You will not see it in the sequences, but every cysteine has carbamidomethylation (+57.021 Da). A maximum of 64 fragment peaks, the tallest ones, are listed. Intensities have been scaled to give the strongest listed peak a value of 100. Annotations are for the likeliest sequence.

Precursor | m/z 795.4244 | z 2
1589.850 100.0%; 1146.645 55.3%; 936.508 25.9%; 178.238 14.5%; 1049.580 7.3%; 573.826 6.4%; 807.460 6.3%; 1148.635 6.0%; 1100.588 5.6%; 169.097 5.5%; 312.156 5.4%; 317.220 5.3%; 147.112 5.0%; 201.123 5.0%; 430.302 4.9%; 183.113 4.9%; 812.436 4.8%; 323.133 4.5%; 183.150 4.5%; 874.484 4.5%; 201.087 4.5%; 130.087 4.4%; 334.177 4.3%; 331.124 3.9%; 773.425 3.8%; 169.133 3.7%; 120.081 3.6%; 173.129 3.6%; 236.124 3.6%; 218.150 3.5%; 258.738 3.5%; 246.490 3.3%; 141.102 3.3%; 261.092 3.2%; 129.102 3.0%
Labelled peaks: y1+ +K at 147.112, y3+ +GI at 317.220, y4+ +L at 430.302, y7+ +DYV at 807.460, y8+ +E at 936.508, y9+ +I at 1049.580, y10+ +P at 1146.645, y10++ at 573.826, b2+ +LS at 201.123, y1-H2O+ at 129.102, y1-NH3+ at 130.087, b2-H2O+ at 183.113, b3-H2O+ at 312.156, a2+ at 173.129, precursor+ at 1589.850, int. SEN at 331.124
Plausible peptides:
- LSENPIEDYVLGIK | confident, 99%
PTMs: none | Elemental formula: C72H116N16O24 | Precursor error: -0.4 ppm | Bonds covered: 8 of 13 | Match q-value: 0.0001 | Source protein: Dihydroorotate dehydrogenase (quinone), mitochondrial (LOC113497949, A0A7E5VZR1) | Residues: 182-195 | Neutral mass: 1588.834 Da | Order taken from the database: L1-S2, E3-N4, D8-V10, G12-I13

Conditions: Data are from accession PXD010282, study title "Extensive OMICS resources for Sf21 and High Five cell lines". The study's record names Spodoptera frugiperda and Trichoplusia ni. Sample details: strain: High Five; material: cells; extract: tryptic peptides, high pH reversed-phase prefractionated; method: MaxQuant Andromeda peak list, HCD FTMS. Cleaved with trypsin. Peaks come from MaxQuant's processed lists, in which most multiply charged fragments are given as 1+.